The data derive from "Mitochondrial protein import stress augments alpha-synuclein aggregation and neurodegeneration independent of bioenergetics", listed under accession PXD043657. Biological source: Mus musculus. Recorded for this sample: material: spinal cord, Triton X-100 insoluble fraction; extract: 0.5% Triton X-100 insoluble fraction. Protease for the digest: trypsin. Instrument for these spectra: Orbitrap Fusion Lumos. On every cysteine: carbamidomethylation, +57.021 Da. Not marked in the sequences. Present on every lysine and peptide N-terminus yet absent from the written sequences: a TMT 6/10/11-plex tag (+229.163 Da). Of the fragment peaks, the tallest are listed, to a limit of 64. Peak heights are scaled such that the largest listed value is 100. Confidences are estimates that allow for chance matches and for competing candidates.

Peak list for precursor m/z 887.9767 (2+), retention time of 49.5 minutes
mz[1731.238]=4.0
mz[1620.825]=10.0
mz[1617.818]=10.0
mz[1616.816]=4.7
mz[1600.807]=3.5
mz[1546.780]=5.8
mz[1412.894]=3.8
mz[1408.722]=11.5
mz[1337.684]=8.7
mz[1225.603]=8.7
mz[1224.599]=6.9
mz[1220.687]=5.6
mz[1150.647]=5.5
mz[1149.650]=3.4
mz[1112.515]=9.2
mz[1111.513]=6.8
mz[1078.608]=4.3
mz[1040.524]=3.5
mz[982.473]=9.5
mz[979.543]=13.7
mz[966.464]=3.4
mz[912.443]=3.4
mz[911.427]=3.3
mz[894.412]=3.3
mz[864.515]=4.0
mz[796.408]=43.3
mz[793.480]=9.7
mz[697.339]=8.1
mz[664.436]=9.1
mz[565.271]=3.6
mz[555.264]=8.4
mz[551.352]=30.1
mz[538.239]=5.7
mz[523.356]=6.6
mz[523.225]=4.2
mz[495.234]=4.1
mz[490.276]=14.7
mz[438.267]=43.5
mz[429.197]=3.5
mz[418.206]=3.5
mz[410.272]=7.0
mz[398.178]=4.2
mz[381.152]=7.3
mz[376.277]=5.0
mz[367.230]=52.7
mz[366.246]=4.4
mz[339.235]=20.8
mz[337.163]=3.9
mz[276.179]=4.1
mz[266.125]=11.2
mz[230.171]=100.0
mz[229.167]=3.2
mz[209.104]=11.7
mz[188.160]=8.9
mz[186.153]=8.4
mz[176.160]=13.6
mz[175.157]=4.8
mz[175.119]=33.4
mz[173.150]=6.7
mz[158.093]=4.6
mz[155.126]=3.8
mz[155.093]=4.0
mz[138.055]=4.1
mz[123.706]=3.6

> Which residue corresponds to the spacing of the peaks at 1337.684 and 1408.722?
The separation is 71.038, consistent with alanine (A) at residue mass 71.037.

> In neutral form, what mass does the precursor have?
The m/z less the proton mass (1.00728), all multiplied by 2, is 1773.939 Da.

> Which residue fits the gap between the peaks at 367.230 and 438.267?
Taking the difference yields 71.037, in agreement with alanine (A), residue mass 71.037.

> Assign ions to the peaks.
y(1) = 175.119 | y(3) = 418.206 | y(4) = 555.264 | y(6) = 697.339 | y(7) = 796.408 | y(8) = 911.427 | y(9) = 982.473 | y(10) = 1111.513 | y(11) = 1224.599 | y(12) = 1337.684 | y(13) = 1408.722 | b(1) = 367.230 | b(2) = 438.267 | b(3) = 551.352 | b(4) = 664.436 | b(5) = 793.480 | b(6) = 864.515 | b(7) = 979.543 | b(7)++ = 490.276 | b(8) = 1078.608 | b(9) = 1149.650 | b(10) = 1220.687 | y(1)-NH3 = 158.093 | y(4)-NH3 = 538.239 | y(8)-NH3 = 894.412 | a(1) = 339.235 | a(2) = 410.272 | a(3) = 523.356 | AH internal = 209.104 | HQ internal = 266.125 | AHQ internal = 337.163 | HQD internal = 381.152 | LEAD internal = 429.197 | cleaved tag = 230.171 | y(10) isotope = 1112.515 | y(11) isotope = 1225.603

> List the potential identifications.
{"HALLEADVAAHQDR": 0.99}

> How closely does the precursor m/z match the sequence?
The calculated m/z comes out at 887.9735, for an error of +3.6 ppm.